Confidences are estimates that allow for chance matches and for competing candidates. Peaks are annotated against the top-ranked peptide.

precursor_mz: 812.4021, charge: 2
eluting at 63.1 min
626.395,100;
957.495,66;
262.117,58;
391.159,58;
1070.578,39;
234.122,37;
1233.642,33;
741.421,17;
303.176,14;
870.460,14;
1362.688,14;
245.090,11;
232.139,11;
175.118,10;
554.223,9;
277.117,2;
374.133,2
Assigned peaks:
175.12: y1 +R
232.14: y2 +G
303.18: y3 +A
626.40: y6 +PIL
741.42: y7 +D
870.46: y8 +E
957.50: y9 +S
1070.58: y10 +L
1233.64: y11 +Y
1362.69: y12 +E
262.12: b2 +NF
391.16: b3 +E
554.22: b4 +Y
245.09: b2-NH3
374.13: b3-NH3
234.12: a2
277.12: internal-FE
Ranking:
1. NFEYLSEDPILAGR (0.50)
2. NFEYLSEDPLLAGR (0.50)
Neutral mass: 1622.790 Da

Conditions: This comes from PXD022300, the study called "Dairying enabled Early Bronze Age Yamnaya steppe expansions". Recorded for this sample: organism: Homo sapiens; material: dental calculus (ancient). Protease used: trypsin. Data acquired on Q Exactive HF.